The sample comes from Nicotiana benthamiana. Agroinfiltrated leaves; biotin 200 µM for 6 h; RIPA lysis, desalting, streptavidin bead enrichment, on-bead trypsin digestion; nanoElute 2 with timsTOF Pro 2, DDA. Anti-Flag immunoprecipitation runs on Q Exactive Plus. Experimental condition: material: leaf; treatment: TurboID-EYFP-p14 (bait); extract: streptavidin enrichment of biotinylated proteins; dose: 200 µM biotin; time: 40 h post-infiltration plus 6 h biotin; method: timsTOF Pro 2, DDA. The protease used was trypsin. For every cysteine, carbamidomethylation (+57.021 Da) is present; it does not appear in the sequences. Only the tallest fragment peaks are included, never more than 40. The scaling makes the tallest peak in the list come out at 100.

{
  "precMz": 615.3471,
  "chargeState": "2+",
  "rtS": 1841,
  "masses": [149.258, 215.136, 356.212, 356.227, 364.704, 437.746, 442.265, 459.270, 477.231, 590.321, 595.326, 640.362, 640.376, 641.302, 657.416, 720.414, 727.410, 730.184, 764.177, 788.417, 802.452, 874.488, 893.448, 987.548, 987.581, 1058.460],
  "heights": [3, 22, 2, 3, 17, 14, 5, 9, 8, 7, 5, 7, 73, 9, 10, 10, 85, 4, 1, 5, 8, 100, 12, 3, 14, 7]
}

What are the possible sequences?
ELIFSPTPAVR
Probability correct: 99%

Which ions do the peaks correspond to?
874.488 is y8; 727.410 is y7; 640.376 is y6; 215.136 is a2; 437.746 is y8++; 590.321 is b5; 788.417 is b7; 987.548 is y9; 356.212 is b3

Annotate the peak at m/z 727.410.
The annotation at m/z 727.410 is y7, which stands for the last 7 residues (SPTPAVR), charge 1+.

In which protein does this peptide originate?
Polyol transporter 5-like (LOC104246456, A0A1U7YBR7, Nicotiana sylvestris), residues 279 to 289 (other genes whose proteins hold it: 1).

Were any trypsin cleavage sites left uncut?
No missed sites.